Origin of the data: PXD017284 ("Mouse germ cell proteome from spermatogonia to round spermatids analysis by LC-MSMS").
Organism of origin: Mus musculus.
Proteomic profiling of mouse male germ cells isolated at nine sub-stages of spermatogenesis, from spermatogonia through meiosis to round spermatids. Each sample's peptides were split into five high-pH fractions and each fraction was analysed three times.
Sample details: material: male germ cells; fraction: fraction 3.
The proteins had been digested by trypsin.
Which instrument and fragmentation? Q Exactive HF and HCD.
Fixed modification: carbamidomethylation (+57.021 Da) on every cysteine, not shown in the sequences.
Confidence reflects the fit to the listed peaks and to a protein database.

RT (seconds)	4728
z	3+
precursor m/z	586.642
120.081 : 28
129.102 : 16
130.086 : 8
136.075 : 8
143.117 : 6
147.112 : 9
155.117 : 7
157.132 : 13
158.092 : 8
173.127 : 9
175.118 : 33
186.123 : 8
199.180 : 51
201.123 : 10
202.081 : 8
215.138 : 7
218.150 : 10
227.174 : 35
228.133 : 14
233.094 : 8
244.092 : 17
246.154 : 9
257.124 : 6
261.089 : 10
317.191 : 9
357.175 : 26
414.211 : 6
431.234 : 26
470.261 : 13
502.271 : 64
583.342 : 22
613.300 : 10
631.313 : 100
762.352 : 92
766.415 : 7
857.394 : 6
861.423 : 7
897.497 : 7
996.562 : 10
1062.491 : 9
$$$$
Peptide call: LIINELSNVMEANAAR (confidence 99%)
Mods: none | Bond coverage: 11 of 15 | Residues the ladder does not order: I3-E5, S7-N8
What each peak is: 175.118 [y1], 246.154 [y2], 317.191 [y3], 431.234 [y4], 502.271 [y5], 631.313 [y6], 762.352 [y7], 861.423 [y8], 1062.491 [y10], 227.174 [b2], 583.342 [b5], 897.497 [b8], 996.562 [b9], 158.092 [y1-NH3], 414.211 [y4-NH3], 613.300 [y6-H2O], 199.180 [a2], 173.127 [LS-CO internal], 201.123 [LS internal], 202.081 [SN internal], 228.133 [IN internal], 233.094 [ME-CO internal], 244.092 [NE internal], 257.124 [ANA internal], 261.089 [ME internal], 357.175 [INE internal], 470.261 [IINE internal]